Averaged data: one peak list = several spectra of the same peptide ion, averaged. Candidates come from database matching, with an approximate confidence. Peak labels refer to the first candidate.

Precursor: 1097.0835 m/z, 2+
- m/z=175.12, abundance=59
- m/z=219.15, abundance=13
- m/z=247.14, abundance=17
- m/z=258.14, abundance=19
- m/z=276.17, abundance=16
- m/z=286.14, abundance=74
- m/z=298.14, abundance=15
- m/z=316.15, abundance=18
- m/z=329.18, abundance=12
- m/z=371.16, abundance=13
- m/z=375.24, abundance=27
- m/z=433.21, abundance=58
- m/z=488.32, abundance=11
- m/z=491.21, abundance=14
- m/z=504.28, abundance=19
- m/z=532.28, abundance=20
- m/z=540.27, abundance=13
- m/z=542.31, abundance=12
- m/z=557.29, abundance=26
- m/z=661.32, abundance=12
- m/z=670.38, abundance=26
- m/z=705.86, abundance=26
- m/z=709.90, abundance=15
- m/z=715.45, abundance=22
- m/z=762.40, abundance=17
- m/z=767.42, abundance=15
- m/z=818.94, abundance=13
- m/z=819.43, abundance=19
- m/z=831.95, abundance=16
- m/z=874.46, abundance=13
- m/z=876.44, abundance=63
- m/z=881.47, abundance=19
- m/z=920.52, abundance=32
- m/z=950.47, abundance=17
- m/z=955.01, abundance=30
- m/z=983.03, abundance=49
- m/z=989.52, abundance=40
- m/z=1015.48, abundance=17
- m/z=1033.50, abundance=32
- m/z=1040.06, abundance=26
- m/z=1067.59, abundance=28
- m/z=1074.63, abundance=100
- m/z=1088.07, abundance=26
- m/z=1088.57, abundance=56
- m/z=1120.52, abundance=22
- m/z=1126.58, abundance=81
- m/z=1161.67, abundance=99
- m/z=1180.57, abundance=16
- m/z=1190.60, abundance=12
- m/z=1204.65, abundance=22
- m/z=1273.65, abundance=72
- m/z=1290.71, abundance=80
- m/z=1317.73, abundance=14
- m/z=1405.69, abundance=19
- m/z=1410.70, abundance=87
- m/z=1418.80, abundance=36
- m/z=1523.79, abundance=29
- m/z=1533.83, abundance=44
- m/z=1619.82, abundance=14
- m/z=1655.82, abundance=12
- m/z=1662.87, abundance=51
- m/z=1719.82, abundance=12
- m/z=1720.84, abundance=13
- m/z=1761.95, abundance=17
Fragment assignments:
175.12: y1
258.14: internal-LGS
298.14: b3-H2O
316.15: b3
329.18: internal-SLQ
540.27: b5-NH3
557.29: b5
670.38: b6
705.86: y12++
762.40: y13++
818.94: y14++
874.46: y15-NH3++
876.44: y8
920.52: b8
983.03: y17++
989.52: y9
1067.59: b9
1088.07: parent-H2O++
1088.57: parent-NH3++
1126.58: y10
1204.65: b10
1273.65: y11
1317.73: b11
1410.70: y12
1523.79: y13
Call: LDSLQLLHFHLGSQMANIR
Estimated confidence: very high, 99%
PTMs: none | Theoretical neutral mass: 2192.1524 Da | Cleavages seen: 10 of 18 | From protein: Biosynthetic arginine decarboxylase (speA, P21170) | Residues: 263-281 | Protein's organism: Escherichia coli | Order not fixed by the main ion series: L1-D2, L4-Q5, G12-I18

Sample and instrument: The sample was taken from Escherichia coli. Fragmented by HCD.